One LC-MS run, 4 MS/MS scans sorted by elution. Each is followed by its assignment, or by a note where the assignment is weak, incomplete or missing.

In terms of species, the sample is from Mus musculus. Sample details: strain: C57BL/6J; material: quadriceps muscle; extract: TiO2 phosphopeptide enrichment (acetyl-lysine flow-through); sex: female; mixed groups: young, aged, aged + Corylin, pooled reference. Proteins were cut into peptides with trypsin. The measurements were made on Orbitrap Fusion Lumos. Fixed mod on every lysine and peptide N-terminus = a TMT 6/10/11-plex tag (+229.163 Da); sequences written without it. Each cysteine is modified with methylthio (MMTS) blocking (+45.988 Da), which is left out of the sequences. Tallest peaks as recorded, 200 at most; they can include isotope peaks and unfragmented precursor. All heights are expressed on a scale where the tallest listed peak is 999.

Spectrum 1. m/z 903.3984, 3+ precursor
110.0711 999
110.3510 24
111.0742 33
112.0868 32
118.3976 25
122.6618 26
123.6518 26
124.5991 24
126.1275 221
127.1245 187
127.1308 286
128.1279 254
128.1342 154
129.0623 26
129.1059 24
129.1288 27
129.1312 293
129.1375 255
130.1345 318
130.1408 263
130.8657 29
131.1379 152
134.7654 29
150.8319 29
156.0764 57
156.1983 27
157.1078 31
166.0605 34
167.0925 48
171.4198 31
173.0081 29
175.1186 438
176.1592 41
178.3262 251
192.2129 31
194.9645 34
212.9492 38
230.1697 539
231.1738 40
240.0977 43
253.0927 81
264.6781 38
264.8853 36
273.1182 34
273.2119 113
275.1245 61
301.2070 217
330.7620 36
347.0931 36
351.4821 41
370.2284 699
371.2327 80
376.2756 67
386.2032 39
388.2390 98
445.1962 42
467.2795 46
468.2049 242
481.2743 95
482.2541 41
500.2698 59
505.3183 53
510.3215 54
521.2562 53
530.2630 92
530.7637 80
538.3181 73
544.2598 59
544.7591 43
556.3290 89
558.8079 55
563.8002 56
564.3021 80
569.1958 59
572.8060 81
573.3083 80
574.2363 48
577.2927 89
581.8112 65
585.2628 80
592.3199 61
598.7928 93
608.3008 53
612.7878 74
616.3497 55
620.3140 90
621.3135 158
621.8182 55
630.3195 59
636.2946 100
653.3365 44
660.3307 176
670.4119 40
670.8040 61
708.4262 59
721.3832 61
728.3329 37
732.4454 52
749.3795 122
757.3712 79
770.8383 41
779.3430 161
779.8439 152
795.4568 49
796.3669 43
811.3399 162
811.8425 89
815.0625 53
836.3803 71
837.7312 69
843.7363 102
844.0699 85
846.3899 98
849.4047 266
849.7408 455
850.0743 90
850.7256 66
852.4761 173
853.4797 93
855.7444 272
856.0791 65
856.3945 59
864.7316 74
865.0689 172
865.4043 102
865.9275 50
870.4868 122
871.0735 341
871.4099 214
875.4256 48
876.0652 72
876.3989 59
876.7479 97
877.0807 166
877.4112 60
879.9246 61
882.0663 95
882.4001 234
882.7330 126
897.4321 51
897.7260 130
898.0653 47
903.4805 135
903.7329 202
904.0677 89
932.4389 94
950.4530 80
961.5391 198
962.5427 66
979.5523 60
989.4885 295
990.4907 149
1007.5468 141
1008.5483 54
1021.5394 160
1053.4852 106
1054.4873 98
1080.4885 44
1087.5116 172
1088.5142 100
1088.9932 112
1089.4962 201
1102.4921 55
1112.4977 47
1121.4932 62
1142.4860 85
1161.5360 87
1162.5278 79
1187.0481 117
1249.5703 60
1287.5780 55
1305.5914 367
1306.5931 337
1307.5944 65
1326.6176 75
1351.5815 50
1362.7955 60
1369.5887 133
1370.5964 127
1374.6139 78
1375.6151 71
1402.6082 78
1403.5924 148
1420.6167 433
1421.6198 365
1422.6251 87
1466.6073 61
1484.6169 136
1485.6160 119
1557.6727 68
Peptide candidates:
1. AS(ph)PALGSGHHDGSGDSLEM(ox)SSLDR, 99%
Mods: phosphorylation on S2 and oxidation on M19
Chemical formula: C103[13C]4H172N32[15N]O45PS
Intensity explained: 57%
Fragment matches:
y1: 175.1186
y5: 577.2927
y9: 1053.4852
y13: 1369.5887
y14: 1484.6169
y15 2+: 811.3399
b1: 301.2070
b2: 468.2049
b4: 636.2946
b5: 749.3795
b8: 950.4530
b9: 1087.5116
b9 2+: 544.2598
b10 2+: 612.7878
b14 2+: 770.8383
y1-H2O: 157.1078
y2-NH3: 273.1182
y3-NH3: 386.2032
y6-CH4SO: 660.3307
y9-CH4SO: 989.4885
y11-CH4SO: 1161.5360
y13-CH4SO: 1305.5914
y13-H2O: 1351.5815
y14-CH4SO: 1420.6167
y14-H2O: 1466.6073
y15-CH4SO: 1557.6727
y15-CH4SO 2+: 779.3430
b2-H3PO4: 370.2284
b3-H3PO4: 467.2795
b4-H3PO4: 538.3181
b6-H3PO4: 708.4262
b7-H3PO4: 795.4568
b7-H2O: 875.4256
b8-H3PO4: 852.4761
b8-H2O: 932.4389
b10-H3PO4 2+: 563.8002
b11-H3PO4 2+: 621.3135
a1: 273.2119
a4: 608.3008
a5: 721.3832
p-CH4SO 3+: 882.0663
p-NH3 3+: 897.7260
H immonium: 110.0711
R-NH3 immonium: 112.0868
cleaved tag: 230.1697
reporter ion: 126.1275
reporter ion: 127.1245
reporter ion: 127.1308
reporter ion: 128.1279
reporter ion: 128.1342
reporter ion: 129.1288
reporter ion: 129.1312
reporter ion: 129.1375
reporter ion: 130.1345
reporter ion: 130.1408
reporter ion: 131.1379
H immonium isotope: 111.0742
cleaved tag isotope: 231.1738
b2-H3PO4 isotope: 371.2327
b9 2+ isotope: 544.7591
b11-H3PO4 2+ isotope: 621.8182
y15-CH4SO 2+ isotope: 779.8439
y15 2+ isotope: 811.8425
b8-H3PO4 isotope: 853.4797
p-CH4SO 3+ isotope: 882.4001
p-CH4SO 3+ 2nd isotope: 882.7330
p-NH3 3+ isotope: 898.0653
y9-CH4SO isotope: 990.4907
y9 isotope: 1054.4873
b9 isotope: 1088.5142
y13-CH4SO isotope: 1306.5931
y13-CH4SO 2nd isotope: 1307.5944
y13 isotope: 1370.5964
y14-CH4SO isotope: 1421.6198
y14-CH4SO 2nd isotope: 1422.6251
y14 isotope: 1485.6160

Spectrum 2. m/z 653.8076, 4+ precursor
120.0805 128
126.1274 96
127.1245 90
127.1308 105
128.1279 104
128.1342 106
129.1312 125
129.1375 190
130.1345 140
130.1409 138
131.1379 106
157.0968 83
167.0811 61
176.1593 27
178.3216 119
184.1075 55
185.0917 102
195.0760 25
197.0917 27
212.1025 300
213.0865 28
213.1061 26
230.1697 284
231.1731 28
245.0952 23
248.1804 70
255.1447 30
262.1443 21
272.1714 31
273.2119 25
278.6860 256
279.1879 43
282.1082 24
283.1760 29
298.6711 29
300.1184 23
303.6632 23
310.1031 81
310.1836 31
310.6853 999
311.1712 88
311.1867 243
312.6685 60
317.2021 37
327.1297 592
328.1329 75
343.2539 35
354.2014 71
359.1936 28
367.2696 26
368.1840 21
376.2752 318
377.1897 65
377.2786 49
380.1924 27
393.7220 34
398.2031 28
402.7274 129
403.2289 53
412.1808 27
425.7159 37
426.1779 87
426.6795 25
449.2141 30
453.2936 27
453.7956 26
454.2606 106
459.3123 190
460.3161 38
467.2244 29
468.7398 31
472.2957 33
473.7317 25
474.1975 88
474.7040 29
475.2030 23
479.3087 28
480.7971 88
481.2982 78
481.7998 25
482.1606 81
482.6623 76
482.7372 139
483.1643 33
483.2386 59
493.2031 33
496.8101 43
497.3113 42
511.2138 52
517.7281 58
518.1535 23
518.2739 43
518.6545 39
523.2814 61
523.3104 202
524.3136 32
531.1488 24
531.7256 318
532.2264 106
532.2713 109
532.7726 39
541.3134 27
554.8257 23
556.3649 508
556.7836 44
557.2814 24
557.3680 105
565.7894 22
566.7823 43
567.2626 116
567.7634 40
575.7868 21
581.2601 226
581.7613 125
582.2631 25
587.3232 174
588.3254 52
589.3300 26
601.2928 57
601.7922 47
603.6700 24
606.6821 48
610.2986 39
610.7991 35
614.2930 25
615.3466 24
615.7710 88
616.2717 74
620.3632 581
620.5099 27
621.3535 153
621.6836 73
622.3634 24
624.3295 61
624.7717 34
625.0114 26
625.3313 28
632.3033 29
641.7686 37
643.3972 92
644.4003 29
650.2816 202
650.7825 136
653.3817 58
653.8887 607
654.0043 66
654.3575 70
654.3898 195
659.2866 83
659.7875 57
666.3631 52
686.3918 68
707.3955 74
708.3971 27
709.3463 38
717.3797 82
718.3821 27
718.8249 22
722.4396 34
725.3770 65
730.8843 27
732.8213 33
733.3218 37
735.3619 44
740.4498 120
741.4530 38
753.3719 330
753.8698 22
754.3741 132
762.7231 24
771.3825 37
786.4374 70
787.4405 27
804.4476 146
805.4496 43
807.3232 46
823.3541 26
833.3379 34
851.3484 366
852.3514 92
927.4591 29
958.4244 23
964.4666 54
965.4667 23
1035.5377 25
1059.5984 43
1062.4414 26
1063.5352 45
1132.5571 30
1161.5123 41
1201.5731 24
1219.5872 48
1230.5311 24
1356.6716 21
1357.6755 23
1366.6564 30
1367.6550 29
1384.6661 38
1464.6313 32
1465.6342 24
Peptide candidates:
1. SHS(ph)TEPNVSSFPNDPSPM(ox)K, 95%
Mods: phosphorylation on S3 and oxidation on M18
Chemical formula: C103[13C]8H173N26[15N]2O40PS
Intensity explained: 69%
Fragment matches:
y1: 376.2752
y2: 523.3104
y3: 620.3632
y3 2+: 310.6853
y4: 707.3955
y4 2+: 354.2014
y5: 804.4476
y5 2+: 402.7274
y8 2+: 565.7894
b1: 317.2021
b2: 454.2606
b5: 851.3484
b5 2+: 426.1779
b7: 1062.4414
b7 2+: 531.7256
b8: 1161.5123
b8 2+: 581.2601
b9 2+: 624.7717
y2-CH4SO: 459.3123
y3-CH4SO: 556.3649
y3-CH4SO 2+: 278.6860
y4-CH4SO: 643.3972
y5-CH4SO: 740.4498
y5-H2O: 786.4374
y5-H2O 2+: 393.7220
y8-H2O 2+: 556.7836
b3-H3PO4: 523.2814
b3-H3PO4 2+: 262.1443
b4-H3PO4: 624.3295
b4-H3PO4 2+: 312.6685
b5-H3PO4: 753.3719
b5-H2O: 833.3379
b5-H3PO4 2+: 377.1897
b6-H3PO4 2+: 425.7159
b7-H3PO4: 964.4666
b7-H3PO4 2+: 482.7372
b8-H3PO4: 1063.5352
b8-H3PO4 2+: 532.2713
b9-H2O: 1230.5311
b9-H3PO4 2+: 575.7868
b9-H2O 2+: 615.7710
b10-H2O 2+: 659.2866
b11-H3PO4: 1384.6661
b11-H2O: 1464.6313
b11-H2O 2+: 732.8213
a5: 823.3541
int PS-CO: 157.0968
int PS-H2O: 167.0811
int PN-CO: 184.1075
int PS: 185.0917
int PN: 212.1025
int DP: 213.0865
int PM(ox): 245.0952
int DPS-H2O: 282.1082
int DPS: 300.1184
int PNV: 311.1712
int PND: 327.1297
int PNVS: 398.2031
int FPND: 474.1975
int PNDPS: 511.2138
int PNVSSF: 632.3033
F immonium: 120.0805
cleaved tag: 230.1697
reporter ion: 126.1274
reporter ion: 127.1245
reporter ion: 127.1308
reporter ion: 128.1279
reporter ion: 128.1342
reporter ion: 129.1312
reporter ion: 129.1375
reporter ion: 130.1345
reporter ion: 130.1409
reporter ion: 131.1379
int PN isotope: 213.1061
cleaved tag isotope: 231.1731
y3-CH4SO 2+ isotope: 279.1879
y3 2+ isotope: 311.1867
int PND isotope: 328.1329
y1 isotope: 377.2786
y5 2+ isotope: 403.2289
b5 2+ isotope: 426.6795
y2-CH4SO isotope: 460.3161
int FPND isotope: 475.2030
b7-H3PO4 2+ isotope: 483.2386
y2 isotope: 524.3136
b7 2+ isotope: 532.2264
b8-H3PO4 2+ isotope: 532.7726
y8-H2O 2+ isotope: 557.2814
y3-CH4SO isotope: 557.3680
b8 2+ isotope: 581.7613
b8 2+ 2nd isotope: 582.2631
b9-H2O 2+ isotope: 616.2717
b4-H3PO4 isotope: 625.3313
y4-CH4SO isotope: 644.4003
b10-H2O 2+ isotope: 659.7875
y4 isotope: 708.3971
b11-H2O 2+ isotope: 733.3218
y5-CH4SO isotope: 741.4530
b5-H3PO4 isotope: 754.3741
y5-H2O isotope: 787.4405
y5 isotope: 805.4496
b5 isotope: 852.3514
b7-H3PO4 isotope: 965.4667
b11-H2O isotope: 1465.6342

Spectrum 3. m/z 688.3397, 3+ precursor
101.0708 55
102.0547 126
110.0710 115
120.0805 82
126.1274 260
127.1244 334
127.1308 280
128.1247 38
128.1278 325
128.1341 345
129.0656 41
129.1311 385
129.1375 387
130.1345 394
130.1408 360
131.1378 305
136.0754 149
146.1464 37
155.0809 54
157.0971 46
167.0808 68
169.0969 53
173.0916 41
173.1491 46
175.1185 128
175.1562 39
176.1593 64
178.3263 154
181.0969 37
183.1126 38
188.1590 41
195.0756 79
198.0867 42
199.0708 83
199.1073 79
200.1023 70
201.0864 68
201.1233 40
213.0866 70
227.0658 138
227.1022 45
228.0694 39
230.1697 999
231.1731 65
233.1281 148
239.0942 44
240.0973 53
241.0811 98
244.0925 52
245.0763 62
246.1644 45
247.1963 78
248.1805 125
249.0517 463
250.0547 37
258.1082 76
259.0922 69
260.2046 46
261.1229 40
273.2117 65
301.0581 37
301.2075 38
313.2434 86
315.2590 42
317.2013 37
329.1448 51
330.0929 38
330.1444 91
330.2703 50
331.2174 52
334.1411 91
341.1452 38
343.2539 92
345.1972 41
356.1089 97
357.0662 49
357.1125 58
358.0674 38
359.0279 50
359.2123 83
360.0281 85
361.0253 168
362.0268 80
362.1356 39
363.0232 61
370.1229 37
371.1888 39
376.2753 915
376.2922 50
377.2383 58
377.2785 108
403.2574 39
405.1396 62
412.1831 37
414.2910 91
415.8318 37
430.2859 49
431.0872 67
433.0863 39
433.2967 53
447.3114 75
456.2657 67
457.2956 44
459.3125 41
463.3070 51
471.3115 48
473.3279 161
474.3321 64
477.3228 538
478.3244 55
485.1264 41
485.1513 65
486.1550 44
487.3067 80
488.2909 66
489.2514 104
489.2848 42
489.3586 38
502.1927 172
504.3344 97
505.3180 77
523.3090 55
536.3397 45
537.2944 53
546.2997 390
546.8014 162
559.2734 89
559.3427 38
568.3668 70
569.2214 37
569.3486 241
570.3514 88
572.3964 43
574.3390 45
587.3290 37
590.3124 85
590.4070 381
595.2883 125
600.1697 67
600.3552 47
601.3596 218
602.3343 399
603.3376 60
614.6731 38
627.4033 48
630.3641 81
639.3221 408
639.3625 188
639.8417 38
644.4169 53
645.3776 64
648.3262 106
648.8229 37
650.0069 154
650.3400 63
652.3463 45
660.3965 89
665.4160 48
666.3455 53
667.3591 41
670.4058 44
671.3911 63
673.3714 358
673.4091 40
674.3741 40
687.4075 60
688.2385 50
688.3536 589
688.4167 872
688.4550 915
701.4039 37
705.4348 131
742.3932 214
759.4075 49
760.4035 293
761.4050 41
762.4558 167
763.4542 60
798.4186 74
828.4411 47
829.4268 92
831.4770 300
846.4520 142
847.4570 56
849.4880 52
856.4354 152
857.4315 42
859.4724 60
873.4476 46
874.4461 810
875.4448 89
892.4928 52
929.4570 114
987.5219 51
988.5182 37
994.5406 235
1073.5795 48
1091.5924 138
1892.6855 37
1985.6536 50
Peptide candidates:
1. DGSLASNPYS(ph)GDLTK, 99%
Mods: phosphorylation on S10
Chemical formula: C80[13C]8H142N19[15N]2O33P
Intensity explained: 48%
Fragment matches:
y1: 376.2753
y2: 477.3228
y3: 590.4070
y4: 705.4348
y5: 762.4558
y6: 929.4570
y8 2+: 595.2883
b1: 345.1972
b3: 489.2514
b4: 602.3343
b5: 673.3714
b6: 760.4035
b7: 874.4461
y2-H2O: 459.3125
y3-H2O: 572.3964
y6-H3PO4: 831.4770
y7-H3PO4: 994.5406
y8-H3PO4: 1091.5924
y8-H3PO4 2+: 546.2997
b6-H2O: 742.3932
b7-H2O: 856.4354
a1: 317.2013
a4: 574.3390
a5: 645.3776
a7: 846.4520
int SL-H2O: 183.1126
int SL: 201.1233
int PY-CO: 233.1281
int PY: 261.1229
int PYS(ph)GD: 600.1697
Y immonium: 136.0754
cleaved tag: 230.1697
reporter ion: 126.1274
reporter ion: 127.1244
reporter ion: 127.1308
reporter ion: 128.1247
reporter ion: 128.1278
reporter ion: 128.1341
reporter ion: 129.1311
reporter ion: 129.1375
reporter ion: 130.1345
reporter ion: 130.1408
reporter ion: 131.1378
cleaved tag isotope: 231.1731
y1 isotope: 377.2785
y2 isotope: 478.3244
y8-H3PO4 2+ isotope: 546.8014
b4 isotope: 603.3376
b5 isotope: 674.3741
b6 isotope: 761.4050
y5 isotope: 763.4542
a7 isotope: 847.4570
b7-H2O isotope: 857.4315
b7 isotope: 875.4448

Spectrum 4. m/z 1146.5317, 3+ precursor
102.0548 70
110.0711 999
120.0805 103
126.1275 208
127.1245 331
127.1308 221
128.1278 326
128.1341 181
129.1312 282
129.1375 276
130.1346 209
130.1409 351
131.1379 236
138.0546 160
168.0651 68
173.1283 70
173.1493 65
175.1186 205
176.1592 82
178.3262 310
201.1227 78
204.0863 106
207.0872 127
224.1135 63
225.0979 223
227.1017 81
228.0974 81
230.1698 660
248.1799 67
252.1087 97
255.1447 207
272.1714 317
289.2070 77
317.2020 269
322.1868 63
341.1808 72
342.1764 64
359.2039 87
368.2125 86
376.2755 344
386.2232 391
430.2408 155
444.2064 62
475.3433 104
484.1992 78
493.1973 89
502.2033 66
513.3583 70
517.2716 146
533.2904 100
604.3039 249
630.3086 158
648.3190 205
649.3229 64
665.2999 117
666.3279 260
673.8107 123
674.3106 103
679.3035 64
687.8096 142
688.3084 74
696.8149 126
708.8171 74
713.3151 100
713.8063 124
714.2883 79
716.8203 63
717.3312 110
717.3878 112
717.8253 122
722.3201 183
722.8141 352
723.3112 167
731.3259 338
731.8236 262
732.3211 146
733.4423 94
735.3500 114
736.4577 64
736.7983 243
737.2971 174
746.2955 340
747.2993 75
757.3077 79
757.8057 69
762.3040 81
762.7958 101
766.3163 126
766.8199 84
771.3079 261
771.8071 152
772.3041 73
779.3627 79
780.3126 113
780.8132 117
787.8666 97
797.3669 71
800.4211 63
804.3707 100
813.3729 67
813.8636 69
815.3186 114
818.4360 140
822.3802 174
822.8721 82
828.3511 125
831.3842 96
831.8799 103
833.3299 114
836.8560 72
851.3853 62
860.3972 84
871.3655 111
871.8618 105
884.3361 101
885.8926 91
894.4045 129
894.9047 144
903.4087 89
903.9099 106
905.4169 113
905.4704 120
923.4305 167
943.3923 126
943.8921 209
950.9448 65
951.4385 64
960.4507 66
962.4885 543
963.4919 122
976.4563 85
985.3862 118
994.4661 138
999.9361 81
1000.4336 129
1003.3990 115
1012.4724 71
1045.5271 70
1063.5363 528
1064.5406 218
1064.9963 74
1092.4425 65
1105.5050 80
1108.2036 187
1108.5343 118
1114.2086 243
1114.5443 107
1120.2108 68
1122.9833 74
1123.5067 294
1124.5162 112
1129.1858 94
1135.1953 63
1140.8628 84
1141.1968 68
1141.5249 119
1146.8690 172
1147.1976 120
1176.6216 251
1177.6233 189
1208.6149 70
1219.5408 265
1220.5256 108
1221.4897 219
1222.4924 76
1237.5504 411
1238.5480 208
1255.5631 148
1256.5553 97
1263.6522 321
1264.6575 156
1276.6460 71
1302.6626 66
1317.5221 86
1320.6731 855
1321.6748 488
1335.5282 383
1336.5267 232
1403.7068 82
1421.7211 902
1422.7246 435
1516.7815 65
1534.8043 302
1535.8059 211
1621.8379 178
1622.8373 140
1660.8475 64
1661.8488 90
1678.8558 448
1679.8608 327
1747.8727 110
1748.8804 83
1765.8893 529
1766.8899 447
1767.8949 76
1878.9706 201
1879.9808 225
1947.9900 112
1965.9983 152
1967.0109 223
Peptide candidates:
1. SS(ph)FDSSTAENHSLSGSLTGSLTGSTLSSASPR, 75%
2. S(ph)SFDSSTAENHSLSGSLTGSLTGSTLSSASPR, 20%
The doubt is over which residue is modified.
Fragment matches under the best match:
y1: 175.1186
y2: 272.1714
y3: 359.2039
y4: 430.2408
y5: 517.2716
y6: 604.3039
y7: 717.3878
y8: 818.4360
y9: 905.4704
y10: 962.4885
y11: 1063.5363
y12: 1176.6216
y13: 1263.6522
y14: 1320.6731
y15: 1421.7211
y16: 1534.8043
y17: 1621.8379
y18: 1678.8558
y19: 1765.8893
y20: 1878.9706
y21: 1965.9983
b1: 317.2020
b2: 484.1992
b4: 746.2955
b5: 833.3299
b8: 1092.4425
b9: 1221.4897
b10: 1335.5282
b11 2+: 736.7983
b12 2+: 780.3126
b13 2+: 836.8560
y2-NH3: 255.1447
y3-NH3: 342.1764
y8-H2O: 800.4211
y11-H2O: 1045.5271
y14-H2O: 1302.6626
y15-H2O: 1403.7068
y16-H2O: 1516.7815
y18-H2O: 1660.8475
y19-H2O: 1747.8727
y21-H2O: 1947.9900
b2-H3PO4: 386.2232
b3-H3PO4: 533.2904
b4-H3PO4: 648.3190
b5-H3PO4: 735.3500
b5-H2O: 815.3186
b6-H3PO4: 822.3802
b7-H3PO4: 923.4305
b7-H2O: 1003.3990
b8-H3PO4: 994.4661
b9-H3PO4: 1123.5067
b10-H3PO4: 1237.5504
b10-H2O: 1317.5221
b11-H3PO4 2+: 687.8096
b12-H3PO4 2+: 731.3259
b12-H2O 2+: 771.3079
b13-H3PO4 2+: 787.8666
b14-H3PO4 2+: 831.3842
b14-H2O 2+: 871.3655
b16-H3PO4 2+: 903.4087
b16-H2O 2+: 943.3923
b16-NH3 2+: 943.8921
b17-H2O 2+: 999.9361
b17-NH3 2+: 1000.4336
b20-NH3 2+: 1122.9833
a1: 289.2070
p-NH3 3+: 1140.8628
int SL-CO: 173.1283
int SL: 201.1227
int HS-H2O: 207.0872
int NH-CO: 224.1135
int HS: 225.0979
int NH: 252.1087
E immonium: 102.0548
H immonium: 110.0711
F immonium: 120.0805
cleaved tag: 230.1698
reporter ion: 126.1275
reporter ion: 127.1245
reporter ion: 127.1308
reporter ion: 128.1278
reporter ion: 128.1341
reporter ion: 129.1312
reporter ion: 129.1375
reporter ion: 130.1346
reporter ion: 130.1409
reporter ion: 131.1379
b4-H3PO4 isotope: 649.3229
b11-H3PO4 2+ isotope: 688.3084
b12-H3PO4 2+ isotope: 731.8236
b12-H3PO4 2+ 2nd isotope: 732.3211
b11 2+ isotope: 737.2971
b4 isotope: 747.2993
b12-H2O 2+ isotope: 771.8071
b12-H2O 2+ 2nd isotope: 772.3041
b12 2+ isotope: 780.8132
b14-H3PO4 2+ isotope: 831.8799
b14-H2O 2+ isotope: 871.8618
b16-H3PO4 2+ isotope: 903.9099
y10 isotope: 963.4919
y11 isotope: 1064.5406
b9-H3PO4 isotope: 1124.5162
p-NH3 3+ isotope: 1141.1968
p-NH3 3+ 2nd isotope: 1141.5249
y12 isotope: 1177.6233
b9 isotope: 1222.4924
b10-H3PO4 isotope: 1238.5480
y13 isotope: 1264.6575
y14 isotope: 1321.6748
b10 isotope: 1336.5267
y15 isotope: 1422.7246
y16 isotope: 1535.8059
y17 isotope: 1622.8373
y18-H2O isotope: 1661.8488
y18 isotope: 1679.8608
y19-H2O isotope: 1748.8804
y19 isotope: 1766.8899
y19 2nd isotope: 1767.8949
y20 isotope: 1879.9808
y21 isotope: 1967.0109